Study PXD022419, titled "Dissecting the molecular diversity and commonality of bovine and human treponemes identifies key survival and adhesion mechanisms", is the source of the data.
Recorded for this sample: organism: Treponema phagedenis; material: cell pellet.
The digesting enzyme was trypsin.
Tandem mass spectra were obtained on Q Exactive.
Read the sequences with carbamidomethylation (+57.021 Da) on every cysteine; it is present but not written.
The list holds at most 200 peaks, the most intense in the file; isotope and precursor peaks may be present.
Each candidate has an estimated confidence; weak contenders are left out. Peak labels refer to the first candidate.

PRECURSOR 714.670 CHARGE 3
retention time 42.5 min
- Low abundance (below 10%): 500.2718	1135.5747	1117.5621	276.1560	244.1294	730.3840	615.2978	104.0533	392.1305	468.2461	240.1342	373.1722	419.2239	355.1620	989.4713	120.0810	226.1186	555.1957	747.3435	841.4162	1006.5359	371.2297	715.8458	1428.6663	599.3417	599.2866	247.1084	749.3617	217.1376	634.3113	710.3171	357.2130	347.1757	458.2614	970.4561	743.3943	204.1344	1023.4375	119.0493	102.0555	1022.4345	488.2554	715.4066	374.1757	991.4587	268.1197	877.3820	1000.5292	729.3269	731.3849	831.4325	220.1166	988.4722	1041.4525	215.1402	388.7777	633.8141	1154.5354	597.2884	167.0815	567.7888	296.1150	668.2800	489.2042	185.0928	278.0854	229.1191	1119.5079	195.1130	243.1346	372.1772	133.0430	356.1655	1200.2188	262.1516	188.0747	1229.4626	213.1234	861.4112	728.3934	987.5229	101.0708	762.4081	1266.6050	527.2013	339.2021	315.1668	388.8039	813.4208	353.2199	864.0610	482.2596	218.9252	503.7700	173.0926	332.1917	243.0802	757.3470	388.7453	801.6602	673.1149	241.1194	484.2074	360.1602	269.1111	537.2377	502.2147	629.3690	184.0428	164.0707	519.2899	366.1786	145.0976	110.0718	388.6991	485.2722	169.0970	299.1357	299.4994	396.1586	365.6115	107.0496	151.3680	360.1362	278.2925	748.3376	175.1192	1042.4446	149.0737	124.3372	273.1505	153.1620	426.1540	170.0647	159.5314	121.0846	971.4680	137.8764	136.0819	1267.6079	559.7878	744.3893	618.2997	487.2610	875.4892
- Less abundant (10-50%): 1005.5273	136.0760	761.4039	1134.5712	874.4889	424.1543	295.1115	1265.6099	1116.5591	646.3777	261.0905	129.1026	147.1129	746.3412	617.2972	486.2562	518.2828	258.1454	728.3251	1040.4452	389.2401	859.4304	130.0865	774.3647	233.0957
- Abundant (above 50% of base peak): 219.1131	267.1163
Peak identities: none made
Likeliest peptide: none found
Observed mass: 2140.988 Da
Some peaks fit a peptide that may have been co-isolated: YMEMIDKEIEK/2 at m/z 714.84, with y1 147.1129, y2 276.1560, b2 295.1115, y3 389.2401, b3 424.1543, y4 518.2828, b4 555.1957, y5 646.3777, b5 668.2800, y6 761.4039, y7 874.4889, y8 1005.5273, b8 1040.4452, y9 1134.5712, y10 1265.6099